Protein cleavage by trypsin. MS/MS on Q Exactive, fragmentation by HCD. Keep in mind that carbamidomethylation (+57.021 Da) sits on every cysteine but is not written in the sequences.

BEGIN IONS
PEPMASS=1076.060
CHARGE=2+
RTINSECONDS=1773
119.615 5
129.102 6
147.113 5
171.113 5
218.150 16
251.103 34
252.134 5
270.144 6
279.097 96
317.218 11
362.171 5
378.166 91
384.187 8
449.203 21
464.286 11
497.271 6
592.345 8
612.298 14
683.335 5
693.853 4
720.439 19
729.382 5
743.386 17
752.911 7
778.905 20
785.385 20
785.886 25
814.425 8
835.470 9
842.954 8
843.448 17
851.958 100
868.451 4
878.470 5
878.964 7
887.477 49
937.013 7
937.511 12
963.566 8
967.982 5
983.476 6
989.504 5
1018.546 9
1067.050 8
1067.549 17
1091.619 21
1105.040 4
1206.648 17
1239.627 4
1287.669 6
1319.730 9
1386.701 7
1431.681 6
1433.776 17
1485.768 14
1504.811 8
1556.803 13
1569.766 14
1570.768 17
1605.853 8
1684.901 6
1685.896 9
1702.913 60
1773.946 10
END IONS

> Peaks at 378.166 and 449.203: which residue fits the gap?
A difference of 71.037 is observed; it matches alanine (A), residue mass 71.037.

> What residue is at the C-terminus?
That is lysine (K).

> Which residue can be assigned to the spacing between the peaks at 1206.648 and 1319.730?
Difference 113.082, in line with leucine or isoleucine (L/I) (residue mass 113.084).

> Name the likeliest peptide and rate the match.
DYVAPTANLDQKDKQFVAK - almost certain, 99%

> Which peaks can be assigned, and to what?
y1: 147.113
y2: 218.150
y3: 317.218
y4: 464.286
y5: 592.345
y6: 720.439
y7: 835.470
y8: 963.566
y9: 1091.619
y10: 1206.648
y11: 1319.730
y12: 1433.776
y13: 1504.811
y13^2+: 752.911
y14: 1605.853
y15: 1702.913
y15^2+: 851.958
y16: 1773.946
y16^2+: 887.477
y17^2+: 937.013
y18^2+: 1018.546
b2: 279.097
b3: 378.166
b4: 449.203
b13: 1431.681
y1-18: 129.102
y15-18: 1684.901
y15-17: 1685.896
y15-18^2+: 842.954
y15-17^2+: 843.448
y16-18^2+: 878.470
y16-17^2+: 878.964
a2: 251.103
precursor-18^2+: 1067.050
precursor-17^2+: 1067.549
int VA: 171.113
int APT-18: 252.134
int APT: 270.144
int PTAN: 384.187
int PTANL: 497.271
int PTANLD: 612.298
y17^2+ isotope: 937.511

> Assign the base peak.
The peak at m/z 851.958 is the ion y15^2+, which here means the last 15 residues (PTANLDQKDKQFVAK), charge 2+.

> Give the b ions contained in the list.
b2, b3, b4 and b13.

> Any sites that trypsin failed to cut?
The chain stayed uncut after K12 and K14, which makes 2.